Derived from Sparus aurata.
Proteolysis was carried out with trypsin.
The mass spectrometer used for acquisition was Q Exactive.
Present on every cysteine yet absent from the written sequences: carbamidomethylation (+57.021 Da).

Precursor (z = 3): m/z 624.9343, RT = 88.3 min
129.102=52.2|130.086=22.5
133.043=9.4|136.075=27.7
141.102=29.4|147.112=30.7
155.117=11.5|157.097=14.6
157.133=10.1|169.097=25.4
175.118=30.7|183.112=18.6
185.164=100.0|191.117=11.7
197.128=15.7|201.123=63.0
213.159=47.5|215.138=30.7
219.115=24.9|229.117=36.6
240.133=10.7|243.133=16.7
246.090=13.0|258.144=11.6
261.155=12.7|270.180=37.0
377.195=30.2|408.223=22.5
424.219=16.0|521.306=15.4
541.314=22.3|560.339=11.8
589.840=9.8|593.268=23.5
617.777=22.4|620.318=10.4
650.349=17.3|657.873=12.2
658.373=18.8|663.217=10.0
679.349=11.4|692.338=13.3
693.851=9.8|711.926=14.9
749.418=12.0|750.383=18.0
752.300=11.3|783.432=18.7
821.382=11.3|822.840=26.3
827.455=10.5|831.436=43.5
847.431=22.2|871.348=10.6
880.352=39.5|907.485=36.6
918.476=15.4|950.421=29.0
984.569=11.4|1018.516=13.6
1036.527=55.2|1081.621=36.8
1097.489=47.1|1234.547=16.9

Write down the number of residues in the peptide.
15 residues.

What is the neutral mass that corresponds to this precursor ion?
From (m/z − 1.00728) × 3 we get 1871.781 Da.

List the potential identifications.
IDSCYHFEEVTDAMR, 0.99

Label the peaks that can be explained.
immonium C(cam) at 133.04 | immonium Y at 136.08 | y1 at 175.12 | a2 at 201.12 | b2 at 229.12 | y3 at 377.20 | y5 at 593.27 | y10²⁺ at 617.78 | y6 at 692.34 | y7 at 821.38 | y13²⁺ at 822.84 | y14-H2O²⁺ at 871.35 | y14²⁺ at 880.35 | y8 at 950.42 | y9 at 1097.49 | y10 at 1234.55

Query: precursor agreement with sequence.
The expected m/z is 624.9346, making the error -0.4 ppm.

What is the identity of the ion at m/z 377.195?
m/z 377.195 is y3: the last 3 residues (AMR), charge 1+.